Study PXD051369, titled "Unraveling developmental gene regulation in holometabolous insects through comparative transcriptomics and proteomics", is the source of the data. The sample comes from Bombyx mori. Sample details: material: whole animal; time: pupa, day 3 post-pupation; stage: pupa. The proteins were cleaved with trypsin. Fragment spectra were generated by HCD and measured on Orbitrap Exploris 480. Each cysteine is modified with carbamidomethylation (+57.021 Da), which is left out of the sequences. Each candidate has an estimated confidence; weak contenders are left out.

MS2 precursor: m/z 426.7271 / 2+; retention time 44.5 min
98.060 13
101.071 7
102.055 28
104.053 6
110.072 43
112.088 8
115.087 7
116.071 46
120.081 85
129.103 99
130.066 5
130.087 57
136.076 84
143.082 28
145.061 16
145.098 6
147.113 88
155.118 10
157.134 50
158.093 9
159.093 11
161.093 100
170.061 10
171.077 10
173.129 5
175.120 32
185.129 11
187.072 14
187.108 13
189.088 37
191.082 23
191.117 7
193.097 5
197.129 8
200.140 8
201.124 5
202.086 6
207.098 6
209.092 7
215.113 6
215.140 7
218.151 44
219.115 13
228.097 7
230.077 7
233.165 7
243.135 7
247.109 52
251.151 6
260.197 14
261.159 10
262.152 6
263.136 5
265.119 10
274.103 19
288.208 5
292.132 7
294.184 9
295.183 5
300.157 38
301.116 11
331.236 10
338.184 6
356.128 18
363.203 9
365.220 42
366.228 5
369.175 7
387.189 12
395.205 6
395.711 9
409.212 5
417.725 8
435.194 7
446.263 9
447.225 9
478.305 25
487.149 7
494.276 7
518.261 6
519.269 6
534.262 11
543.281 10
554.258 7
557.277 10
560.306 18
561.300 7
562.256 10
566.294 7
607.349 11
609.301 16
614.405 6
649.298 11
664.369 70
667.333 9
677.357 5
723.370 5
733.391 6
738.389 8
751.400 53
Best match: TSGELFAK (prob. 99%)
Mods: none | Precursor error: +0.9 ppm | Intensity explained: 48% | Taxon: Bombyx mori | Order not shown by the fragments: none
Matched peaks: 102.055 = immonium E, 120.081 = immonium F, 129.103 = y1-H2O, 130.087 = y1-NH3, 147.113 = y1, 161.093 = a2, 171.077 = b2-H2O, 189.088 = b2, 200.140 = y2-H2O, 201.124 = y2-NH3, 218.151 = y2, 228.097 = b3-H2O, 274.103 = int SGE, 300.157 = int GEL, 365.220 = y3, 387.189 = int SGEL, 417.725 = precursor-H2O^2, 447.225 = int GELF, 478.305 = y4, 607.349 = y5, 664.369 = y6, 733.391 = y7-H2O, 751.400 = y7